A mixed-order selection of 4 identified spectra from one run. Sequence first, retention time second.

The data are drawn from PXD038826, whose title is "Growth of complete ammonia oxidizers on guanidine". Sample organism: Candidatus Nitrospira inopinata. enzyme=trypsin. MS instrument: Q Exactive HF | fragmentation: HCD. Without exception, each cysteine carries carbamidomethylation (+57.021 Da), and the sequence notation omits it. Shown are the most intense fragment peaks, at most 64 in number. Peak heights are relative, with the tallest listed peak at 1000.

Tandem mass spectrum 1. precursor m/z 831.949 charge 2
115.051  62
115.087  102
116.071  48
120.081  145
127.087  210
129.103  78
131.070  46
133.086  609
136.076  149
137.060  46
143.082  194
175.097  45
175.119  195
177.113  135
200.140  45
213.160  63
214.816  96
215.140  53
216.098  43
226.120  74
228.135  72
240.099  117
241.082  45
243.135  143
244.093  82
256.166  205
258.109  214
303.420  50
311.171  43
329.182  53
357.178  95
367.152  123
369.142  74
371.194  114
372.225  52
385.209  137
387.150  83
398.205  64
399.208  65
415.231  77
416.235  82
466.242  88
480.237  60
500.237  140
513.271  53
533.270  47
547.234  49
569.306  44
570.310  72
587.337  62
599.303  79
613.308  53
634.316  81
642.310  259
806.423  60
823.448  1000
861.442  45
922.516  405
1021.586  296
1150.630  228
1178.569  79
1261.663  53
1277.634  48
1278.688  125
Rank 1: (carb)-VLEQEVVPLFYQR
Chance of being right: 90%
Explained peaks:
115.087 a(1)
120.081 immonium F
136.076 immonium Y
143.082 b(1)
175.119 y(1)
215.140 internal-LE-CO
240.099 internal-EQ-H2O
243.135 internal-LE
256.166 b(2)
258.109 internal-EQ
357.178 internal-QEV
369.142 internal-EQE-H2O
371.194 internal-LEQ
385.209 b(3)
387.150 internal-EQE
466.242 y(3)
500.237 internal-LEQE
513.271 b(4)
613.308 y(4)
642.310 b(5)
806.423 y(6)-NH3
823.448 y(6)
922.516 y(7)
1021.586 y(8)
1150.630 y(9)
1261.663 y(10)-NH3
1278.688 y(10)
RT (min): 75.6

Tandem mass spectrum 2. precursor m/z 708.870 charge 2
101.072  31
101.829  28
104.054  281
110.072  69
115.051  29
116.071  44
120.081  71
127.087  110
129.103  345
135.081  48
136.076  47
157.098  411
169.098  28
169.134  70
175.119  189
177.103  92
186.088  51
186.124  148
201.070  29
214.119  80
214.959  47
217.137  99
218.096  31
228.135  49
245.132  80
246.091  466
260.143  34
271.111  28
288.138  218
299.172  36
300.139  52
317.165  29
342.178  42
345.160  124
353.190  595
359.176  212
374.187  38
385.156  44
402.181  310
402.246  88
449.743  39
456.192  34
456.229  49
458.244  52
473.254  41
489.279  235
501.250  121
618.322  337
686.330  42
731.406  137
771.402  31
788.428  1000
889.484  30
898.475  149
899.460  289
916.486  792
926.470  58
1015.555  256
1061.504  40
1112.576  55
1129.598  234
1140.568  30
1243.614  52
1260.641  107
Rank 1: (carb)-LMNVQGIESGGLR
Chance of being right: 85%
Explained peaks:
101.072 immonium Q
104.054 immonium M
115.051 internal-GG
129.103 a(1)
157.098 b(1)
175.119 y(1)
186.088 internal-QG
186.124 internal-NV-CO
214.119 internal-NV
218.096 internal-MN-CO
228.135 internal-VQ
246.091 internal-MN
260.143 a(2)
288.138 b(2)
299.172 internal-QGI
342.178 internal-NVQ
345.160 internal-MNV
374.187 a(3)
385.156 b(3)-NH3
402.181 b(3)
402.246 y(4)
449.743 y(9)-H2O++
473.254 a(4)
489.279 y(5)
501.250 b(4)
618.322 y(6)
686.330 b(6)
731.406 y(7)
771.402 y(8)-NH3
788.428 y(8)
898.475 y(9)-H2O
899.460 y(9)-NH3
916.486 y(9)
1015.555 y(10)
1112.576 y(11)-NH3
1129.598 y(11)
1243.614 y(12)-NH3
1260.641 y(12)
RT (min): 56.6

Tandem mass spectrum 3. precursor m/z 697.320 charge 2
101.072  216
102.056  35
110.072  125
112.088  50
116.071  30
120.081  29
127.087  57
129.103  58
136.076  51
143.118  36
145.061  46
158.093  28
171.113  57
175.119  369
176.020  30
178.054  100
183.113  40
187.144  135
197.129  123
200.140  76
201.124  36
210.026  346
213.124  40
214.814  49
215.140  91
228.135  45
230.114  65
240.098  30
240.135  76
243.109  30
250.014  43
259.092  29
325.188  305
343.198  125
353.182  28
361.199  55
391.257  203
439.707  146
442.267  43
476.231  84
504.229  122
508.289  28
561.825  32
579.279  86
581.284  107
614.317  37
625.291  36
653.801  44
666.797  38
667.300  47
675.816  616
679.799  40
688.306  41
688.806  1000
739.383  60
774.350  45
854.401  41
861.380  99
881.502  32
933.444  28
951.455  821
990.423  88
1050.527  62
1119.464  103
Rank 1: (carb)-TIEESCNRWR
Chance of being right: 90%
Explained peaks:
102.056 immonium E
112.088 immonium R-NH3
145.061 b(1)
158.093 y(1)-NH3
175.119 y(1)
240.135 b(2)-H2O
361.199 y(2)
439.707 y(6)++
504.229 y(7)++
614.317 y(4)-NH3
625.291 y(9)++
688.806 p-NH3++
774.350 y(5)-NH3
861.380 y(6)-NH3
990.423 y(7)-NH3
1119.464 y(8)-NH3
RT (min): 24.4

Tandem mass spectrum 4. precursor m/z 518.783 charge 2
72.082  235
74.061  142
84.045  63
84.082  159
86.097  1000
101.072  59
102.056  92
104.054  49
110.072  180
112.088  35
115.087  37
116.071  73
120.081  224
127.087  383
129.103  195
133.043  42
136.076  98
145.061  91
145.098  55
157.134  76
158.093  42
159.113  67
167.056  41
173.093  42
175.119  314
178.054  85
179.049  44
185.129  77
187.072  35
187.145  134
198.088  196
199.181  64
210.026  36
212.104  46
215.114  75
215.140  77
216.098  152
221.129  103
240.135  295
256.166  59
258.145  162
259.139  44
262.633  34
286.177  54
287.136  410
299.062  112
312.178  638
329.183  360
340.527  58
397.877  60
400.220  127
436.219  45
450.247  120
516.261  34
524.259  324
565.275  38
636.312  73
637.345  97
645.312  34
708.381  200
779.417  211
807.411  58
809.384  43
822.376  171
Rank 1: (carb)-TIAAIPDHR
Chance of being right: 90%
Explained peaks:
74.061 immonium T
86.097 immonium L/I
110.072 immonium H
112.088 immonium R-NH3
145.061 b(1)
157.134 internal-IA-CO
158.093 y(1)-NH3
175.119 y(1)
185.129 internal-IA
240.135 b(2)-H2O
256.166 internal-IAA
258.145 b(2)
262.633 y(4)++
312.178 y(2)
329.183 b(3)
400.220 b(4)
524.259 y(4)
637.345 y(5)
708.381 y(6)
779.417 y(7)
RT (min): 25.7